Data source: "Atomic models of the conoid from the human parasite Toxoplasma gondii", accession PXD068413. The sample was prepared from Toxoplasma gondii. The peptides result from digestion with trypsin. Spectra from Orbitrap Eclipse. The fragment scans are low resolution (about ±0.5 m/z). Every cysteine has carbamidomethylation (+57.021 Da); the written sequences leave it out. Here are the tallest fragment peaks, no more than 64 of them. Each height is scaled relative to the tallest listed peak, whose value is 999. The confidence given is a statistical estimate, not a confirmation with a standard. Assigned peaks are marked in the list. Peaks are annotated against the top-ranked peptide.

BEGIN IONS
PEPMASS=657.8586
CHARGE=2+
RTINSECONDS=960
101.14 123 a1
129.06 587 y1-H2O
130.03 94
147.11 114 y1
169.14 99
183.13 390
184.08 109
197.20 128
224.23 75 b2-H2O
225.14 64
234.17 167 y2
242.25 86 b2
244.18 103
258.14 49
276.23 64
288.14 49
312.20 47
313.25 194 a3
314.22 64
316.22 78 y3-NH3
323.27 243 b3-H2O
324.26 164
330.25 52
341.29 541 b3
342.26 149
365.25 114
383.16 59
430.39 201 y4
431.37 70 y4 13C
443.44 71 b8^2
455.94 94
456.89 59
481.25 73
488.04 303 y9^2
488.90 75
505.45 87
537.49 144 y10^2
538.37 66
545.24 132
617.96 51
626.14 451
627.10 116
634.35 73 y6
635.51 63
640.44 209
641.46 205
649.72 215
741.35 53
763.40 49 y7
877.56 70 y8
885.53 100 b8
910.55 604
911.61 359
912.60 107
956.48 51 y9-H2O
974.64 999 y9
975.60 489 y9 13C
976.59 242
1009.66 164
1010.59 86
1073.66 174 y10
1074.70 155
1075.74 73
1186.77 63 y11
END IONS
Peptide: KIVPNEGM[+15.9949]PVSK, 99%
PTMs: oxidation on M8 | Chemical formula: C57H99N15O18S | Precursor mass error: +1.0 ppm | Explained intensity: 48% | Cleavages seen: 9 of 11 | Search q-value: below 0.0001 | Protein: Heat shock protein 40, putative (TGME49_265310, A0A125YIC6) | Position in protein: 290-301 | Protein's organism: Toxoplasma gondii | Observed mass: 1313.703 Da | Stretches of unproven order: G7-M8, P9-V10